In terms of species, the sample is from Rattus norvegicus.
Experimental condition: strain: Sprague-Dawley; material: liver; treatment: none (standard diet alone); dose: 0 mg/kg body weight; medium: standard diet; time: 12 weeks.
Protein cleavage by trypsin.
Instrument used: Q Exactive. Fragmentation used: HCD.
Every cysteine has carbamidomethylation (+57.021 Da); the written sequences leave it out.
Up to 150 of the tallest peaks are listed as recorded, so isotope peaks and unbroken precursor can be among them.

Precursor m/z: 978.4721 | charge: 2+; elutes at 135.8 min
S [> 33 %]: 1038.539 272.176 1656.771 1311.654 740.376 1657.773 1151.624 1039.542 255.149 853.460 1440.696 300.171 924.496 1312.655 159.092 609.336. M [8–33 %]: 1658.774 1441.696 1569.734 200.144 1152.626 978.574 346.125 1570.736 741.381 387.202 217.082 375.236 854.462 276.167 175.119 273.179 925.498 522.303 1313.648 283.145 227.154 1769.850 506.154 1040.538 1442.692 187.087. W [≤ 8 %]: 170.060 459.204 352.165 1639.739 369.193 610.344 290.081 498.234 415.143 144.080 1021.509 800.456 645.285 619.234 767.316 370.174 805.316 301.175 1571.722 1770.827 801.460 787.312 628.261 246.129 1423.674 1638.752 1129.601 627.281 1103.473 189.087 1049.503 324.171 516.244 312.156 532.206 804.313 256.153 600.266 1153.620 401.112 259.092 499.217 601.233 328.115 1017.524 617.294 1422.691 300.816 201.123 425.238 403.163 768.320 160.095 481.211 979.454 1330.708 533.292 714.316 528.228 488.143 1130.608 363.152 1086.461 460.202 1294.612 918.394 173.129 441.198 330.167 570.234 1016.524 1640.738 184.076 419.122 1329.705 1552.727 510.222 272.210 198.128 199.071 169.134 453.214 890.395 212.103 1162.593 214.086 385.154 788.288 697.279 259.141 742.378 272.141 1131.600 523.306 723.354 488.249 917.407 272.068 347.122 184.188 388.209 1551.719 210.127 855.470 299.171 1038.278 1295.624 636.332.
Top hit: WLSEECINAIMSFVTR (high)
PTMs: only the fixed ones; Elemental formula: C86H134N22O26S2; Calculated mass: 1954.9281 Da; Intensity explained: 80%; Bond coverage: 15 of 15; Observed mass: 1954.930 Da; Order not fixed by the main ion series: none
Fragment annotation:
* 159.092 = imm(W)
* 160.095 = imm(W) M+1
* 173.129 = internal LS-CO
* 175.119 = y1
* 189.087 = internal SE-CO
* 199.071 = internal SE-H2O
* 201.123 = internal LS
* 217.082 = internal SE
* 259.092 = internal EE
* 259.141 = y2-NH3
* 272.068 = internal EC-H2O
* 272.176 = a2
* 273.179 = a2 M+1
* 276.167 = y2
* 290.081 = internal EC
* 299.171 = internal INA
* 300.171 = b2
* 301.175 = b2 M+1
* 312.156 = internal LSE-H2O
* 328.115 = internal SEE-H2O
* 330.167 = internal LSE
* 346.125 = internal SEE
* 369.193 = b3-H2O
* 375.236 = y3
* 385.154 = internal ECI-H2O
* 387.202 = b3
* 388.209 = b3 M+1
* 401.112 = internal EEC-H2O
* 403.163 = internal ECI
* 419.122 = internal EEC
* 459.204 = internal CINA
* 488.249 = a4
* 498.234 = b4-H2O
* 506.154 = internal SEEC
* 516.244 = b4
* 522.303 = y4
* 523.306 = y4 M+1
* 532.206 = internal EECI
* 609.336 = y5
* 610.344 = y5 M+1
* 617.294 = a5
* 627.281 = b5-H2O
* 645.285 = b5
* 723.354 = y6-NH3
* 740.376 = y6
* 741.381 = y6 M+1
* 742.378 = y6 M+2
* 787.312 = b6-H2O
* 805.316 = b6
* 853.460 = y7
* 854.462 = y7 M+1
* 855.470 = y7 M+2
* 918.394 = b7
* 924.496 = y8
* 925.498 = y8 M+1
* 1021.509 = y9-NH3
* 1038.539 = y9
* 1039.542 = y9 M+1
* 1040.538 = y9 M+2
* 1086.461 = b9-NH3
* 1103.473 = b9
* 1151.624 = y10
* 1152.626 = y10 M+1
* 1153.620 = y10 M+2
* 1311.654 = y11
* 1312.655 = y11 M+1
* 1313.648 = y11 M+2
* 1422.691 = y12-H2O
* 1423.674 = y12-NH3
* 1440.696 = y12
* 1441.696 = y12 M+1
* 1442.692 = y12 M+2
* 1551.719 = y13-H2O
* 1552.727 = y13-H2O M+1
* 1569.734 = y13
* 1570.736 = y13 M+1
* 1638.752 = y14-H2O
* 1639.739 = y14-NH3
* 1640.738 = y14-NH3 M+1
* 1656.771 = y14
* 1657.773 = y14 M+1
* 1658.774 = y14 M+2
* 1769.850 = y15